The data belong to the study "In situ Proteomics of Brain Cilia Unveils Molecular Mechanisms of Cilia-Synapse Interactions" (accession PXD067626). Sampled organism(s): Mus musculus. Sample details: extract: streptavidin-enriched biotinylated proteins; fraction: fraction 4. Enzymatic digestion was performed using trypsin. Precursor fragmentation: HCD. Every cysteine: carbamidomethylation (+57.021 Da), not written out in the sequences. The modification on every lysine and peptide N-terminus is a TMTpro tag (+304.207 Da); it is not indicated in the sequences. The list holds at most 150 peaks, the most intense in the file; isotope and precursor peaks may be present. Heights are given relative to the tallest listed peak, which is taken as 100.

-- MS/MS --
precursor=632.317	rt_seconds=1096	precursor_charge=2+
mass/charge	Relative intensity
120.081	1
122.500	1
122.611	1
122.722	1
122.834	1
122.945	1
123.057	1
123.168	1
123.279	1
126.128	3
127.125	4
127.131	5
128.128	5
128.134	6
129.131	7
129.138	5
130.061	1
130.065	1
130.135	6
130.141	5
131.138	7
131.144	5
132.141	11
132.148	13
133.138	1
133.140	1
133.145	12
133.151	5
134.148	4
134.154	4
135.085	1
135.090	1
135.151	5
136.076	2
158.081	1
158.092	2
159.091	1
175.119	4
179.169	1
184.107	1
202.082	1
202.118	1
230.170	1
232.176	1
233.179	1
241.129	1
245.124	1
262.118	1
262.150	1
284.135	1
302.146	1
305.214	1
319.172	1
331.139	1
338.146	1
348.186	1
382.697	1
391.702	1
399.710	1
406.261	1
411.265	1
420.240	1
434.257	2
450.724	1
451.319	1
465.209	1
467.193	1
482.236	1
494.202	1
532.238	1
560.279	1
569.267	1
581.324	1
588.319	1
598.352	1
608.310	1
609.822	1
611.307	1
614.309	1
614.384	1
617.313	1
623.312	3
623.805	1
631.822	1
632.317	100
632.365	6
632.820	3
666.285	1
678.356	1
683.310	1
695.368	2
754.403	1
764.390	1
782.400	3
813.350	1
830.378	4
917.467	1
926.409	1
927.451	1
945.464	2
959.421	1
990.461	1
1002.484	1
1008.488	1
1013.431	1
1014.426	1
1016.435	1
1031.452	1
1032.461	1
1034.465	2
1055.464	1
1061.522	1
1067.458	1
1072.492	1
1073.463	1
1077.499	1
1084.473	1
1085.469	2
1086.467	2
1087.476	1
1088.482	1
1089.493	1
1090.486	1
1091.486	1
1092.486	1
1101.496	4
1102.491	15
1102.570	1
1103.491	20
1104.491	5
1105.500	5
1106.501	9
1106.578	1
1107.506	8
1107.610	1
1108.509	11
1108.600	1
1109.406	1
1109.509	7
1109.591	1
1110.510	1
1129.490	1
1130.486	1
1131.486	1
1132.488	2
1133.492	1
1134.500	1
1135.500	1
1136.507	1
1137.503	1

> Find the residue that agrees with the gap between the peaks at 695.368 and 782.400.
The gap is 87.032, which matches serine (S), residue mass 87.032.

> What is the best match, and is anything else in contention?
EFNSYGSR 0.99

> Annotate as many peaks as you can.
y_1+ (175.119), y_2+ (262.150), y_3+ (319.172), y_4+ (482.236), y_5+ (569.267), y_6+ (683.310), y_7+ (830.378), b_1+ (434.257), b_2+ (581.324), b_3+ (695.368), b_4+ (782.400), b_5+ (945.464), b_6+ (1002.484), y_1-NH3+ (158.092), y_2-NH3+ (245.124), y_3-NH3+ (302.146), y_4-NH3+ (465.209), y_6-NH3+ (666.285), y_7-NH3+ (813.350), b_4-H2O+ (764.390), b_5-H2O+ (927.451), b_7-NH3+ (1072.492), a_1+ (406.261), a_4+ (754.403), a_5+ (917.467), precursor-H2O++ (623.312), precursor-NH3++ (623.805), precursor++ (632.317), immonium F (120.081), immonium Y (136.076), whole tag (305.214), tag reporter (126.128), tag reporter (127.125), tag reporter (127.131), tag reporter (128.128), tag reporter (128.134), tag reporter (129.131), tag reporter (129.138), tag reporter (130.135), tag reporter (130.141), tag reporter (131.138), tag reporter (131.144), tag reporter (132.141), tag reporter (132.148), tag reporter (133.138), tag reporter (133.140), tag reporter (133.145), tag reporter (133.151), tag reporter (134.148), tag reporter (134.154), tag reporter (135.151), precursor++ iso1 (632.820)

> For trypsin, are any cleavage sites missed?
Missed sites: 0.

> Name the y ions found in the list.
y1, y2, y3, y4, y5, y6 and y7.

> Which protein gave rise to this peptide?
Cytoplasmic aconitate hydratase (Aco1, P28271), residues 705 to 712.